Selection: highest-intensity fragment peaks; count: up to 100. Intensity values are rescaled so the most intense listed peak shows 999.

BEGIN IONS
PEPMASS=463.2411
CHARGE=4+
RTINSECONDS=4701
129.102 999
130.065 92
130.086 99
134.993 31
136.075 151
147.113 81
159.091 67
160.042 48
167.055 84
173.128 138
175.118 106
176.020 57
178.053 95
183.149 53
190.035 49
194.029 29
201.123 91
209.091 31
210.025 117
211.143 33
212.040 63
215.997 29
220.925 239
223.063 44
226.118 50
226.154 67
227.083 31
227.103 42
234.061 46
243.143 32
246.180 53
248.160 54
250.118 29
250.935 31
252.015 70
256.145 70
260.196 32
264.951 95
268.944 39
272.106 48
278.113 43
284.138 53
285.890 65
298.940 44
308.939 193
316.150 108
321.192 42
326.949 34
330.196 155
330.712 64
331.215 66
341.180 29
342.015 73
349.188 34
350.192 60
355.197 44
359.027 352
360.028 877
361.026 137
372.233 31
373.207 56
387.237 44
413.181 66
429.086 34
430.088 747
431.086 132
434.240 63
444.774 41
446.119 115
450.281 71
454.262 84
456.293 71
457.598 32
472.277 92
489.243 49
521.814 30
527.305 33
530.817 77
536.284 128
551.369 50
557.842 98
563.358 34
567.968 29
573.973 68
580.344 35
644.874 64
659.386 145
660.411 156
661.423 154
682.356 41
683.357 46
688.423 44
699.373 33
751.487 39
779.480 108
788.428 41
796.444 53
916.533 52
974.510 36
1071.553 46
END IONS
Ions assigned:
y1 147.113
y2 248.160
y3 434.240
y5 659.386
y5²⁺ 330.196
y6 788.428
y7 974.510
y8 1071.553
y8²⁺ 536.284
y1-H2O 129.102
y1-NH3 130.086
y5-H2O²⁺ 321.192
Y immonium 136.075
W immonium 159.091
Candidate: MKNYNKPWEPKWTK, fairly high
Elemental formula: C87H128N22O21S; Monoisotopic mass: 1848.9345 Da; Bonds covered: 7 of 13; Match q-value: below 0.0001; Protein: ATP synthase F(0) complex subunit 8 (MT-ATP8, P03928); Protein positions: 44-57; Observed mass: 1848.935 Da; Residues the ladder does not order: M1-K6, P10-K11

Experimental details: Organisms in this study: Homo sapiens and Mus musculus. Digestion enzyme: trypsin. Instrument = Q Exactive.